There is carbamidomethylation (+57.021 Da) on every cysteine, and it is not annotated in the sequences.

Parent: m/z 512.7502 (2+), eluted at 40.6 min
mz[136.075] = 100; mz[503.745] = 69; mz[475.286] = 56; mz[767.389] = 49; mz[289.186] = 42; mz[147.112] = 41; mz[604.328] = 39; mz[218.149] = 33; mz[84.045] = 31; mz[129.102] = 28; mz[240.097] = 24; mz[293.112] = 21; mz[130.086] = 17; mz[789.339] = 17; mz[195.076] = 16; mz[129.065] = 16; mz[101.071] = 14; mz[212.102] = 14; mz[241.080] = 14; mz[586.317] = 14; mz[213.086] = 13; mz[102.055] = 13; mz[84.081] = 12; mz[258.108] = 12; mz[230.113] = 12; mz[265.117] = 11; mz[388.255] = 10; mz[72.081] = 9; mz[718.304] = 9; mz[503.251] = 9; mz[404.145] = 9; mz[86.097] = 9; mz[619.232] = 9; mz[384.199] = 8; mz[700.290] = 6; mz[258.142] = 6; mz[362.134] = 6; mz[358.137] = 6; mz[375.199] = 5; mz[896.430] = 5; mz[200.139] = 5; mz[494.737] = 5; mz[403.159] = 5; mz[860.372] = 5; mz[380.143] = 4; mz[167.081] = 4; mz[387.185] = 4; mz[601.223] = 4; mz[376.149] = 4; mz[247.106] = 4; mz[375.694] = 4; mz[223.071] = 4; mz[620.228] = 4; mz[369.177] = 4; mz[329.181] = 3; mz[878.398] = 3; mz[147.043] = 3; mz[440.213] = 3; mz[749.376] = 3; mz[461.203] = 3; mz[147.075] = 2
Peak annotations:
immonium Y	136.075
prec-H2O 2+	503.745
y5	475.286
y7	767.389
y3	289.186
y1	147.112
y6	604.328
y2	218.149
immonium E-H2O	84.045
y1-H2O	129.102
b2-H2O	240.097
internal Q(+0.98)Y	293.112
y1-NH3	130.086
b7-H2O	789.339
a1	101.071
b2-NH3	241.080
y6-H2O	586.317
immonium E	102.055
immonium K-NH3	84.081
b2	258.108
a2	230.113
internal Q(+0.98)Y-CO	265.117
y4	388.255
immonium V	72.081
b6-H2O	718.304
b3-NH3	404.145
b5-H2O	619.232
y7 2+	384.199
internal SVA	258.142
internal YES-H2O	362.134
y8	896.430
y2-H2O	200.139
b3-H2O	403.159
b8-H2O	860.372
internal YES	380.143
internal ESVA	387.185
internal SVAA	329.181
y7-H2O	749.376
Sequences that fit:
1) QQ(+0.98)YESVAAK 98%
Modified residues: deamidation on Q2 | Theoretical neutral mass: 1023.4873 Da | Mass error: -1.4 ppm | Intensity explained: 84% | From protein: Vimentin (VIM, P08670) | Taxon: Homo sapiens | Residues whose order the peaks leave open: none

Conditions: The material is from Homo sapiens. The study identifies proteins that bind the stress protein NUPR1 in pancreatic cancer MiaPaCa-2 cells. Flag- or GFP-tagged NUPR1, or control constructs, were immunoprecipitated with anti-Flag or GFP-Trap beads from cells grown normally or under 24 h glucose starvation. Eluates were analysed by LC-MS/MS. Recorded for this sample: strain: MiaPaCa-2; material: cell lysate immunoprecipitate; genotype: Flag-NUPR1 overexpression; treatment: control (complete DMEM); time: 24 h; extract: anti-Flag immunoprecipitation. Enzyme: trypsin. The measurements used Q Exactive Plus as the mass spectrometer and HCD for fragmentation.